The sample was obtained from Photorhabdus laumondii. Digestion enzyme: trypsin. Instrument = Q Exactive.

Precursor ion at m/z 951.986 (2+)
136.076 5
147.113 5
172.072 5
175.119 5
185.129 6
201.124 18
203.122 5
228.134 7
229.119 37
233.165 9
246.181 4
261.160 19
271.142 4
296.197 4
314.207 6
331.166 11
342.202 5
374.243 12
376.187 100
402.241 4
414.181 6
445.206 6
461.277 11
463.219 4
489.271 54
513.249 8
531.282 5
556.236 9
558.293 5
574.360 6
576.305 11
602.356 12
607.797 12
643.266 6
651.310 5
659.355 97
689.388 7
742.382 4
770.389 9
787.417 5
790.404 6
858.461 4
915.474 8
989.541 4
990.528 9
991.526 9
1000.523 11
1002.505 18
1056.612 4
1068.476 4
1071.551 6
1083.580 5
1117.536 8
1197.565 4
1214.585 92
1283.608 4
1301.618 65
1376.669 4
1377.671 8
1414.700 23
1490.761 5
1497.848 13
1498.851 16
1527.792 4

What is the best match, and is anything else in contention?
- DIFLLSPDSGAQPGMQVK - 99%

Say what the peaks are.
376.187 b3
659.355 y6
1214.585 y12
1301.618 y13
489.271 b4
229.119 b2
1414.700 y14
261.160 int(IF)
1002.505 y10
201.124 a2
602.356 b5
374.243 y3
607.797 y12^2
461.277 a4
556.236 int(PDSGAQ)
770.389 y7-NH3
233.165 int(IF-CO)
915.474 y9
513.249 int(PGMQV)
1117.536 y11
689.388 b6
228.134 int(QV)
414.181 int(QPGM)
574.360 a5
314.207 int(LLS)
147.113 y1
651.310 y13^2
787.417 y7
296.197 int(LLS-H2O)
1197.565 y12-NH3
246.181 y2
1527.792 y15
1283.608 y13-H2O

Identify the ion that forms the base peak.
It is b3 at m/z 376.187: the first 3 residues (DIF), charge 1+.